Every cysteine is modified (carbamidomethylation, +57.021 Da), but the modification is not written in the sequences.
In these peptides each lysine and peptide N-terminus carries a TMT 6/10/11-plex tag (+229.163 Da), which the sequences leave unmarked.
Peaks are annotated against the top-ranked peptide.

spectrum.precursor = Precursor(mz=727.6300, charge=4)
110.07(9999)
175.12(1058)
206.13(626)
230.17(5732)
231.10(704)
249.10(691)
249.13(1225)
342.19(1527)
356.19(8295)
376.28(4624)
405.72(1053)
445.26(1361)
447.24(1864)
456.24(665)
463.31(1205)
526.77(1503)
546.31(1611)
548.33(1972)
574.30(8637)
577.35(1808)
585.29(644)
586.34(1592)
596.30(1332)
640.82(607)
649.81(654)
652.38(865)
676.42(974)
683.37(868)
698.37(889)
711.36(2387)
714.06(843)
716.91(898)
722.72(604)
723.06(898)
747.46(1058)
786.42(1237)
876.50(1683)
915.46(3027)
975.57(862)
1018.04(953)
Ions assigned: 376.28 y1, 548.33 y3, 445.26 b3, 574.30 b4, 711.36 b5, 356.19 b5^2+, 405.72 b6^2+, 456.24 b7^2+, 585.29 b9^2+, 649.81 b10^2+, 447.24 b7-H2O^2+, 546.31 a4, 683.37 a5, 231.10 int(TE), 110.07 imm H, 230.17 tag ion
Possible peptides: {"ASGEHVTEEEIESLM[+15.9949]KDGDK": 0.90}
Elemental formula: C114[13C]12H206N27[15N]3O45S
Share of listed intensity explained: 65%
Bonds covered: 9 of 19
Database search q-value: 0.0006
Species: Mus musculus
Precursor neutral mass: 2906.491 Da

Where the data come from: Biological source: Mus musculus. Sample details: strain: C57BL/6 background; material: tibialis anterior muscle; health: mixed: healthy and Duchenne muscular dystrophy models; time: 80 weeks of age; multiplexed genotypes: wild type, mdx, mdx52 (3 mice each); fraction: IEF fraction 40. Proteins were proteolysed with trypsin. The fragmentation method was HCD, and the measurements were made on Q Exactive.